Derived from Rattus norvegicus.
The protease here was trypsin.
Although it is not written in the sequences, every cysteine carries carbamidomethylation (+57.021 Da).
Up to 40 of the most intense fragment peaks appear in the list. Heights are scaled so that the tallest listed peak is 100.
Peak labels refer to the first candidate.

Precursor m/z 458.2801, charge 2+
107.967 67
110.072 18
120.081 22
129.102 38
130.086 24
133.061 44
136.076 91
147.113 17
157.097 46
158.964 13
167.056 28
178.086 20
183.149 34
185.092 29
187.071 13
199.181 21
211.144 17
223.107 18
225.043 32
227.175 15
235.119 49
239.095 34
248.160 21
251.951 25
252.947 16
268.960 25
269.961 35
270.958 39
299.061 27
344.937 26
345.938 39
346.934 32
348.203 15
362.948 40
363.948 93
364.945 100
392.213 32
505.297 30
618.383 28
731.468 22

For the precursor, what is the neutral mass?
That works out to 914.546 Da: (m/z − 1.00728) × 2.

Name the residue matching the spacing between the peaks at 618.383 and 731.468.
The residue mass of leucine or isoleucine (L/I) is 113.084, which matches the gap of 113.085.

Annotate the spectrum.
147.113 y1; 248.160 y2; 392.213 y4; 505.297 y5; 618.383 y6; 731.468 y7; 185.092 b2; 129.102 y1-H2O; 130.086 y1-NH3; 157.097 a2

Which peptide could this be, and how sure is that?
SPLLIGSTK (confidence 0.99)

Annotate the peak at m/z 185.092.
m/z 185.092 is b2: the first 2 residues (SP), charge 1+.

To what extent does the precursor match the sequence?
Theoretical m/z = 458.2791, thus error = +2.1 ppm.